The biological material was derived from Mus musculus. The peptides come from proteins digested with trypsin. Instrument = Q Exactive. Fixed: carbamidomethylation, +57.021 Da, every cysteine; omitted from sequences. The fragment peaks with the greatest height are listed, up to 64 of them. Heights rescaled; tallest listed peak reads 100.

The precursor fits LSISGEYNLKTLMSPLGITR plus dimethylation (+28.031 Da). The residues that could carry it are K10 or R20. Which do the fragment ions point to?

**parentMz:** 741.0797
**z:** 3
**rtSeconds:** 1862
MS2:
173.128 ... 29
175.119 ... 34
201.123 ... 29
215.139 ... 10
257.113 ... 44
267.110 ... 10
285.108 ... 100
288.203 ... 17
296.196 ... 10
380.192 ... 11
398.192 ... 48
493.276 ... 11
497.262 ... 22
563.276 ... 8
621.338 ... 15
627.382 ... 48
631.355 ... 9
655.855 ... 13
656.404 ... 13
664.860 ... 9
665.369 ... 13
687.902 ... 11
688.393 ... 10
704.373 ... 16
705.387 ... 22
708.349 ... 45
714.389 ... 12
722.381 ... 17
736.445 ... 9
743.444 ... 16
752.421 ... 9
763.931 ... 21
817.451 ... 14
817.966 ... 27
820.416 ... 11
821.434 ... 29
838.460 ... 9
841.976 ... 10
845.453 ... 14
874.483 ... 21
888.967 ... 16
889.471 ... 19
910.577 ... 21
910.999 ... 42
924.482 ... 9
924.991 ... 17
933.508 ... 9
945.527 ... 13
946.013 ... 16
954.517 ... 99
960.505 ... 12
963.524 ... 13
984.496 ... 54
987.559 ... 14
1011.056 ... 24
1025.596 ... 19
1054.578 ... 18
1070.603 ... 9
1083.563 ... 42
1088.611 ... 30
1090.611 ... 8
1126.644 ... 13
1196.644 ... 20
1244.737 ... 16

With the modification at K10, the peptide reads LSISGEYNLK[Dimethyl]TLMSPLGITR. The assignment to K10 agrees with y1 at 175.119, y7 at 743.444 and y10 at 1088.611, while the assignment to R20 does not.

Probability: 0.90
Fragment assignments: 173.128 a2, 175.119 y1, 201.123 b2, 296.196 b3-H2O, 656.404 y6, 665.369 b12-H2O++, 743.444 y7, 817.966 y14++, 874.483 y8, 910.999 y16++, 946.013 y17-NH3++, 954.517 y17++, 987.559 y9, 1011.056 y18++, 1054.578 y19++, 1070.603 y10-H2O, 1088.611 y10, 1244.737 y11